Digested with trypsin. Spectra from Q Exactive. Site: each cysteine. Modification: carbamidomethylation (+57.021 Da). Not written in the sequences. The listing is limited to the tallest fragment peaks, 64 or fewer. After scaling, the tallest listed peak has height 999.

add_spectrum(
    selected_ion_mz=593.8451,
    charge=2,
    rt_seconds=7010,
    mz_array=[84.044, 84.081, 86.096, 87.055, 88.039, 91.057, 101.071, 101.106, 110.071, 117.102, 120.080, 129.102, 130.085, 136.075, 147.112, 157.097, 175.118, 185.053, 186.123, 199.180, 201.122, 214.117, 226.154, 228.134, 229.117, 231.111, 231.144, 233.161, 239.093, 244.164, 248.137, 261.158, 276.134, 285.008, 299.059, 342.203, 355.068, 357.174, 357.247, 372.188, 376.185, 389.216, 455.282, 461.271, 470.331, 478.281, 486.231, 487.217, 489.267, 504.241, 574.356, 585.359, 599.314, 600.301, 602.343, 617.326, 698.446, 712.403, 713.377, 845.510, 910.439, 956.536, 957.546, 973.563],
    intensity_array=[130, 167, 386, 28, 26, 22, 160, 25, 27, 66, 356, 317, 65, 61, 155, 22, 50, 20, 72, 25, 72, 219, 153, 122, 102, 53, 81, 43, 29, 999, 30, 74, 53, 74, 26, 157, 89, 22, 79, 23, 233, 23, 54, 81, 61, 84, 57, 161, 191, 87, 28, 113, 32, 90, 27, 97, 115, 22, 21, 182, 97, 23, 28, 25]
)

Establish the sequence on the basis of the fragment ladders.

From precursor m/z 593.8451 and charge 2+, the neutral mass comes to 1185.676 Da.

y series, read from the C-terminus, beginning at water plus a proton (19.018):
y1 147.112: +128.094 = K
y2 244.164: +97.052 = P
y3 357.247: +113.083 = L/I
y4 470.331: +113.084 = L/I
y5 585.359: +115.028 = D
y6 698.446: +113.087 = L/I
y7 845.510: +147.064 = F
y8 973.563: +128.053 = Q
Taking the last y ion from MH+ leaves 213.12 = a gap consistent with G + R, or N + V

These steps get as far as [213.12 Da]QFLDLLPK, leaving the gaps open. Leu and Ile weigh the same, so both are written L.

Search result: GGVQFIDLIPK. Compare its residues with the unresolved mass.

213.12: GGV, 213.111 by calculation
The whole peptide comes to 1185.676 Da, against 1185.676 measured.

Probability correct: 0.99
Peak annotations: y2+ = 244.164; imm L/I = 86.096; imm F = 120.080; y1-H2O+ = 129.102; FID internal = 376.185; b3+ = 214.117; FIDL internal = 489.267; y7+ = 845.510; imm K-NH3 = 84.081; imm Q = 101.071; IDL internal = 342.203; y1+ = 147.112; y2-H2O+ = 226.154; imm Q-NH3 = 84.044; VQ internal = 228.134; y6+ = 698.446; y5+ = 585.359; ID internal = 229.117; QFID internal = 504.241; y8-H2O++ = 478.281; y3+ = 357.247; FI internal = 261.158; ID-CO internal = 201.122; a3+ = 186.123; y1-NH3+ = 130.085; y4+ = 470.331; IDLI internal = 455.282; QF internal = 276.134; FI-CO internal = 233.161; QF-CO internal = 248.137; a2+ = 87.055; imm D = 88.039; y8+ = 973.563; imm K = 101.106; QFI internal = 389.216; y8-NH3+ = 956.536; GV internal = 157.097